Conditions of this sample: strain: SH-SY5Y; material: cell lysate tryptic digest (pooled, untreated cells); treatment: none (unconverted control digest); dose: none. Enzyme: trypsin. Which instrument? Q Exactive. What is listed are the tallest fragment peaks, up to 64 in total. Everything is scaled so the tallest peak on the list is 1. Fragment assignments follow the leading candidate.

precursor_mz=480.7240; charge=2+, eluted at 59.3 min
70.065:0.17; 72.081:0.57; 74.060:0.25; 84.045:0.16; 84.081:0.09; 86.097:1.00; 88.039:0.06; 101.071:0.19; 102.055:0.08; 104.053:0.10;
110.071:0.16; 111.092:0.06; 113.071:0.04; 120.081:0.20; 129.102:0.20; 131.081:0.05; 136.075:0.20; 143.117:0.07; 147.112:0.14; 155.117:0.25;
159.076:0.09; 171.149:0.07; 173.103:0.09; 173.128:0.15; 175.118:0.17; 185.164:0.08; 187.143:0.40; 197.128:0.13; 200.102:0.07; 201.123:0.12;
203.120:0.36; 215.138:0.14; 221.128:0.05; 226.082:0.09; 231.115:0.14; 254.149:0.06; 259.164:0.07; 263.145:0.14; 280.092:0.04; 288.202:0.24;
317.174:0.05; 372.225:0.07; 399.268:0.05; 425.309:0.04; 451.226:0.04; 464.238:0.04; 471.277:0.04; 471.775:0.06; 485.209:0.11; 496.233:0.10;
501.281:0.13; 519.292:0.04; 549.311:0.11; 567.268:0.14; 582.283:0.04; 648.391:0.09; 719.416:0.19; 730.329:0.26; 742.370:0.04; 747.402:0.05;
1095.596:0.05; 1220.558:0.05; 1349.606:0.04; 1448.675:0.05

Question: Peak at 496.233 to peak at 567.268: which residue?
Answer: The gap amounts to 71.035; the matching residue is alanine (A) at residue mass 71.037.

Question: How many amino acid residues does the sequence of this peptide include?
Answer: The peptide has 7 residues.

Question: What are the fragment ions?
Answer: {"imm(V)": 72.081, "imm(M)": 104.053, "imm(F)": 120.081, "imm(Y)": 136.075, "y_1": 175.118, "a_2": 203.120, "b_2": 231.115, "y_3": 496.233, "y_4": 567.268, "y_5": 730.329}

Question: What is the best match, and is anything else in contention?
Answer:
1. VMYAFC[Propionamide]R, 98%

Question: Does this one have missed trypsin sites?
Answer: No missed sites.

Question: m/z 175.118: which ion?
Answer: You are looking at y_1 at m/z 175.118, which corresponds to the last residue (R), charge 1+.

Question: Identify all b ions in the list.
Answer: b2.